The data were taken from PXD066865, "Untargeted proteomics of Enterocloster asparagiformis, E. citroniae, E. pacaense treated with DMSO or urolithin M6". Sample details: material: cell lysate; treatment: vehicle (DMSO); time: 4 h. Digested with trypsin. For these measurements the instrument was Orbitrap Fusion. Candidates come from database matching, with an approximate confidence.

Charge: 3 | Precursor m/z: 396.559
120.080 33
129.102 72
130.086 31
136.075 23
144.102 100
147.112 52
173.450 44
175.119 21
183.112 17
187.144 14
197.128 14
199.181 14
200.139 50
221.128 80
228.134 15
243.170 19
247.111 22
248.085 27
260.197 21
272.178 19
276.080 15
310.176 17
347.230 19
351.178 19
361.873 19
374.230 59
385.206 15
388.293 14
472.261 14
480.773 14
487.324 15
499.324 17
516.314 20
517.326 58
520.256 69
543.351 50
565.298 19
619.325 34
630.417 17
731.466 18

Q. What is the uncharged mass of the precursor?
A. 1186.655 Da, found by subtracting 1.00728 from the m/z and multiplying the difference by 3.

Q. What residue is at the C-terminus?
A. The residue is lysine (K).

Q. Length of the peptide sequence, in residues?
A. It has 10 residues.

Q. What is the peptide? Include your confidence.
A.
#1 NLNDTIEKLK (99%)

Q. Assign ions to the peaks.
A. y1-H2O at 129.102, y1-NH3 at 130.086, y1 at 147.112, a2 at 200.139, b2 at 228.134, y2-NH3 at 243.170, y2 at 260.197, y3 at 388.293, y8-NH3++ at 472.261, y8++ at 480.773, y4-H2O at 499.324, y5 at 630.417, y6 at 731.466

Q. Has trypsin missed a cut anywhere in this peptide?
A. 1 in total, after K8.

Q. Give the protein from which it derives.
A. DUF541 domain-containing protein (CLOSTASPAR_04201, C0D4K7, [Clostridium] asparagiforme), residues 91 to 100.

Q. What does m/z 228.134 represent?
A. m/z: 228.134 | Ion: b2 | Description: the first 2 residues (NL), charge 1+